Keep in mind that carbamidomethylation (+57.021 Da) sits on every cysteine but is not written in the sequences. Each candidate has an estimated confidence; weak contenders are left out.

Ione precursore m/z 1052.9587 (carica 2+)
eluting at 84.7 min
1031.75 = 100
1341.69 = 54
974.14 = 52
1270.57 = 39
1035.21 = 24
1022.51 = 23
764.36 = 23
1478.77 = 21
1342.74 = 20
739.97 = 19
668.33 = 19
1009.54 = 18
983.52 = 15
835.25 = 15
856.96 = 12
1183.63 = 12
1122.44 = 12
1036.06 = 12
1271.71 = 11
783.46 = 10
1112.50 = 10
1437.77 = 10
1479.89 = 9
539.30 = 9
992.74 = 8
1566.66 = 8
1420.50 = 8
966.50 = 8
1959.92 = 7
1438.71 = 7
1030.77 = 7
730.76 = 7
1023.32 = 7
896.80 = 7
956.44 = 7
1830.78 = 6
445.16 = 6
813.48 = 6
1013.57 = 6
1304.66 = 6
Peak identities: 539.30 is y4; 668.33 is y5; 783.46 is y6; 983.52 is y8; 1112.50 is y9; 1183.63 is y10; 1270.57 is y11; 1341.69 is y12; 1478.77 is y13; 739.97 is y13^2; 813.48 is y14^2; 856.96 is y15^2; 974.14 is y17^2; 764.36 is b6; 835.25 is b7; 1122.44 is b10; 1437.77 is b13; 1566.66 is b14; 1830.78 is b16; 966.50 is y8-NH3; 730.76 is y13-H2O^2; 1304.66 is b12-H2O; 1271.71 is y11 isotope; 1342.74 is y12 isotope; 1438.71 is b13 isotope; 1479.89 is y13 isotope
First choice: (+43.01)-DAYSFHASAESLDETYQK [0.85]
Modified residues: carbamylation on the N-terminus | Theoretical neutral mass: 2103.9021 Da | Error: +0.3 ppm | Cleavages seen: 13 of 17 | Protein: Proline--tRNA ligase (proS, O31755) | Species: Bacillus subtilis | Order taken from the database: A2-Y3, S11-L12, T15-Y16, Q17-K18

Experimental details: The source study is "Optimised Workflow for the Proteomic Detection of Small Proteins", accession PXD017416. Sample from Bacillus subtilis subsp. subtilis str. 168. Sample details: strain: 168 trp+; material: cells; extract: Lys-C digest; method: LTQ Orbitrap Elite, CID. Peptide fragmentation: CID. Fragment masses are of low resolution, good to about 0.5 m/z.